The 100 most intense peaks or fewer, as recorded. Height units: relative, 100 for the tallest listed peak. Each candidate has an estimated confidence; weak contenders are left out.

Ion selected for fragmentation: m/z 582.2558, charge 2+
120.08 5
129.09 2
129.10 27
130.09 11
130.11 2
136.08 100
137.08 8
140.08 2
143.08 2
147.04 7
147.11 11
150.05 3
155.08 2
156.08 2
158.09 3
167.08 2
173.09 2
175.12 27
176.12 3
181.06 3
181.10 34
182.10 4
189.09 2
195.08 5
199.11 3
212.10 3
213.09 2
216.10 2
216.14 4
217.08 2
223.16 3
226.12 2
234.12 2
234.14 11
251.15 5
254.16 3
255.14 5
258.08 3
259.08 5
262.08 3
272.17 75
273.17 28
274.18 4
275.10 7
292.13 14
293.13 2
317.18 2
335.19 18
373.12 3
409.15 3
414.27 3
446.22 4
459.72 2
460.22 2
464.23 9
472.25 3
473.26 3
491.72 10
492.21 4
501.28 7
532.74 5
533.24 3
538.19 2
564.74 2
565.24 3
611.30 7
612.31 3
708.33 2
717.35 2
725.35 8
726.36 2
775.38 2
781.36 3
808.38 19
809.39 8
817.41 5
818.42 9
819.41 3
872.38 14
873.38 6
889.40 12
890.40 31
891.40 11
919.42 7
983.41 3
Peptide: YQM(ox)NFETSK 0.99
Calculated monoisotopic mass: 1162.4965 Da; Explained intensity: 46%; Backbone bonds with an ion: 7 of 8; Protein match: Non-selective voltage-gated ion channel VDAC1 (Vdac1, Q60932); Location: 166-174; Organism: Mus musculus
Ion assignments:
* 136.08 = imm. Y
* 129.10 = y1-H2O
* 808.38 = y7-CH4SO
* 335.19 = y3
* 872.38 = y7
* 292.13 = b2
* 234.14 = y2
* 147.11 = y1
* 130.09 = y1-NH3
* 491.72 = y8-H2O(2+)
* 464.23 = y4
* 809.39 = y7-CH4SO isotope
* 137.08 = imm. Y isotope
* 725.35 = y6
* 275.10 = b2-NH3
* 611.30 = y5
* 873.38 = y7 isotope
* 120.08 = imm. F
* 446.22 = y4-H2O
* 492.21 = y8-NH3(2+)
* 216.14 = y2-H2O
* 409.15 = int. M(ox)NF
* 983.41 = y8-NH3
* 612.31 = y5 isotope
* 708.33 = y6-NH3
* 293.13 = b2 isotope
* 130.11 = y1-H2O isotope
* 317.18 = y3-H2O

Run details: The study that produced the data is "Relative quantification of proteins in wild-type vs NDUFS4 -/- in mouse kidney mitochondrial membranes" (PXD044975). The sample is from Mus musculus. Sample conditions: material: kidney mitochondrial membranes; genotype: wild type; health: healthy; time: age 4-5 weeks. The proteins had been digested by trypsin. The instrument was Q Exactive HF, and the fragmentation method was HCD.